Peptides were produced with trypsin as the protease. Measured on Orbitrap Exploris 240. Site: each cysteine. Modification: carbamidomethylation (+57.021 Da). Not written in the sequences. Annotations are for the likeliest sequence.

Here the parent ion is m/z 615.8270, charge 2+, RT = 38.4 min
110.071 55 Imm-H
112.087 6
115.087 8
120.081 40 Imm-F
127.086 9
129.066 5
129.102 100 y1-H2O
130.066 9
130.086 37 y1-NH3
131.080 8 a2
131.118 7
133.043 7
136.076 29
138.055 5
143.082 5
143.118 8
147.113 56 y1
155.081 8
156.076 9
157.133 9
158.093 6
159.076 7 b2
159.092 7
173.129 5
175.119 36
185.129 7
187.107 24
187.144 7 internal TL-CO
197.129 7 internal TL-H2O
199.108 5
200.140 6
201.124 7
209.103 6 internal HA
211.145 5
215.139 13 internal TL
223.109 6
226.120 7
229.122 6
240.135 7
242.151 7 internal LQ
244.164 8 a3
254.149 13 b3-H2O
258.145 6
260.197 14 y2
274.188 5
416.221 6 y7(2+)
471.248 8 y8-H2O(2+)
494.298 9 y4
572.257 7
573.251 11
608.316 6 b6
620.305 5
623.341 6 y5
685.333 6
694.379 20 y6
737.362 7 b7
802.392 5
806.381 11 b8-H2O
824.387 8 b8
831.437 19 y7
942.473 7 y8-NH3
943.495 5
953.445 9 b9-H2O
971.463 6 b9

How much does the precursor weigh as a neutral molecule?
That works out to 1229.639 Da: (m/z − 1.00728) × 2.

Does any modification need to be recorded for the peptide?
No, there is none to report.

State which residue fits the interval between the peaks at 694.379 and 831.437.
Subtraction gives 137.058, which matches the residue mass of histidine (H) (137.059).

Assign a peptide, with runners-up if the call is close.
GTLQHAESFLK
Est. probability: 99%

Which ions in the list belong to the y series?
y1, y2, y4, y5, y6 and y7.

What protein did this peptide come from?
Cystathionine gamma-lyase (CTH, G1ST90), residues 320 to 330.